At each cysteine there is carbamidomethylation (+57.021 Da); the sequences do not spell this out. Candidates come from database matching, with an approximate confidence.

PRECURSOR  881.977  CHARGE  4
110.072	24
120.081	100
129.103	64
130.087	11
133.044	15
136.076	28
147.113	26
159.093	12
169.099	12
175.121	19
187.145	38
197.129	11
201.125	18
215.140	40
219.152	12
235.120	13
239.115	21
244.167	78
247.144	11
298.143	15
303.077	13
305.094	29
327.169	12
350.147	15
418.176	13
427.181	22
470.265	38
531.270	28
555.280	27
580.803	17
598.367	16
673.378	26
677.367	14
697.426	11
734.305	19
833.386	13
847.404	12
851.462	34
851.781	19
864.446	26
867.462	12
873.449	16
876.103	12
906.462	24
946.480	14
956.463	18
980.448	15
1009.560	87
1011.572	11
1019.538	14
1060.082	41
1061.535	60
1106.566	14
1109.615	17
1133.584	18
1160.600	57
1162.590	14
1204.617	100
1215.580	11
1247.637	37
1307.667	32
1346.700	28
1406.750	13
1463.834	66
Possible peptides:
  TLLPHDPTADVFVTPAEEKPIEIQWVKPEPK: 90%
Modified residues: none | Monoisotopic mass: 3523.8603 Da | Intensity explained: 62% | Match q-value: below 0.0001 | Protein: Ribosome biogenesis protein BRX1 homolog (BRIX1, Q8TDN6) | Observed mass: 3523.879 Da
Annotated peaks: y1 +K 147.113, y2 +P 244.167, y4 +PE 470.265, y5 +K 598.367, y6 +V 697.426, y8 +QW 1011.572, y12 1463.834, y17 2+ 1009.560, y17 3+ 673.378, y18 2+ +T 1060.082, y19 2+ +V 1109.615, b2 +TL 215.140, b6 677.367, b10 1061.535, b10 2+ 531.270, b11 +V 1160.600, b11 2+ 580.803, b12 +F 1307.667, b13 +V 1406.750, y1-H2O 129.103, y1-NH3 130.087, b2-H2O 197.129, a2 187.145, internal PA 169.099, internal VT 201.125, internal VF-CO 219.152, internal PH 235.120, internal VF 247.144, internal PAE 298.143, internal PHD 350.147, internal PAEEK 555.280, Imm-H 110.072, Imm-F 120.081, Imm-W 159.093

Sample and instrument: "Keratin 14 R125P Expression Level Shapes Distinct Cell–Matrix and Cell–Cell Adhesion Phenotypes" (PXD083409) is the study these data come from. Species: Homo sapiens. The sample: material: integrin adhesion complexes from keratinocytes; time: 72 h culture; extract: DTBP-crosslinked integrin adhesion complex isolation, in-gel trypsin digestion. enzyme=trypsin. Instrument: Q Exactive HF.